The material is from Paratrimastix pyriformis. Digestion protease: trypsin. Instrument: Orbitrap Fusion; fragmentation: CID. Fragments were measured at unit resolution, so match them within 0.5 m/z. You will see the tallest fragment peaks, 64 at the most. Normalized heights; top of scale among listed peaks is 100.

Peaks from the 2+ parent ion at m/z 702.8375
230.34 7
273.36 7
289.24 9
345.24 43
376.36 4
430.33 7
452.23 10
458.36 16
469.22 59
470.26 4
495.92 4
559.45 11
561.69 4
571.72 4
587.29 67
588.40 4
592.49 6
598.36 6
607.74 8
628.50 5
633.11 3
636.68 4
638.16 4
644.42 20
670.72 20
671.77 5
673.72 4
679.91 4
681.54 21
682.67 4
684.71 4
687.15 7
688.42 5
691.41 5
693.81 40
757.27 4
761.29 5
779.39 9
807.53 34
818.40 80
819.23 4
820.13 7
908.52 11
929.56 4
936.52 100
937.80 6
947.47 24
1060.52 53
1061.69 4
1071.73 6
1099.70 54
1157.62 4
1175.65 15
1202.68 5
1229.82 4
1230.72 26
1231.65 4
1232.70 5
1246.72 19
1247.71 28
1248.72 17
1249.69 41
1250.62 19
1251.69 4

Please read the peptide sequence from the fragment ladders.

Precursor m/z 702.8375 at 2+ works out to 1403.660 Da neutral mass.

From the C-terminus, the y series, with water plus one proton (19.018) as its origin:
y 469.22: +450.20 = a gap, not read here
y 598.36: +129.14 = E
y 818.40: +220.04 = maybe G + Y; order not shown
y 947.47: +129.07 = E
y 1060.52: +113.05 = L/I
From the last y ion up to MH+: 344.15 = D with the terminal +229.16

The b ladder begins at 1.007 (a proton) and is read from the N-terminus:
b1 345.24: +344.23 = D with the terminal +229.16
b2 458.36: +113.12 = L/I
b3 587.29: +128.93 = E
b4 644.42: +57.13 = G
b5 807.53: +163.11 = Y
b6 936.52: +128.99 = E
b7 1099.70: +163.18 = Y
b8 1230.72: +131.02 = M
From the last b ion to the whole peptide (MH+ - H2O): 155.94 = R

The peptide comes out as (tmt)-DLEGYEYMR, calculated mass 1403.659 Da. The steps do not tell L from I, so the letters chosen there are not shown by the ladders.

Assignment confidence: 99%
Peak annotations:
* 936.52 = b(6)
* 818.40 = y(6)
* 587.29 = b(3)
* 469.22 = y(3)
* 1099.70 = b(7)
* 1060.52 = y(8)
* 345.24 = b(1)
* 693.81 = prec-H2O(2+)
* 807.53 = b(5)
* 1230.72 = b(8)
* 947.47 = y(7)
* 644.42 = b(4)
* 458.36 = b(2)
* 908.52 = a(6)
* 559.45 = a(3)
* 452.23 = y(3)-NH3
* 779.39 = a(5)
* 289.24 = y(2)-NH3
* 430.33 = a(2)
* 598.36 = y(4)
* 1202.68 = a(8)
* 588.40 = b(3) iso1
* 1061.69 = y(8) iso1
* 470.26 = y(3) iso1
* 929.56 = y(7)-H2O
* 819.23 = y(6) iso1
* 1231.65 = b(8) iso1